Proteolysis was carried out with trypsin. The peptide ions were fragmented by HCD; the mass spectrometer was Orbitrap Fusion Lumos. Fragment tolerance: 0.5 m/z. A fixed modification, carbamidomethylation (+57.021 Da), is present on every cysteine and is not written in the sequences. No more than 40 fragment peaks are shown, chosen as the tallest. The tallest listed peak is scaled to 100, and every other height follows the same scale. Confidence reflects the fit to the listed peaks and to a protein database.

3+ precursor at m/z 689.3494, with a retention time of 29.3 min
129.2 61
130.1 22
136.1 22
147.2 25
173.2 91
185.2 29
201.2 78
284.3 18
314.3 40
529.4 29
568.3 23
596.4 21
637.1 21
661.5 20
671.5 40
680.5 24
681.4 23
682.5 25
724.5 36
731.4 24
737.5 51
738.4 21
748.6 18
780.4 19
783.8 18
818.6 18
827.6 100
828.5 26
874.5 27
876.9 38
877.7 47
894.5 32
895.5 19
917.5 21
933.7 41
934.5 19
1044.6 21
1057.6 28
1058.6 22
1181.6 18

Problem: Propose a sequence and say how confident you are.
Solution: SLLVSADQAHAVHPNYSEK
Certainty: 0.99

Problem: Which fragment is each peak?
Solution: 827.6 is y15++, 173.2 is a2, 201.2 is b2, 129.2 is y1-H2O, 737.5 is y6, 933.7 is y17++, 314.3 is b3, 876.9 is y16++, 874.5 is y7, 147.2 is y1, 136.1 is imm. Y, 1044.6 is y9, 738.4 is y6 isotope, 748.6 is y13++, 783.8 is y14++, 1181.6 is y10, 818.6 is y15-H2O++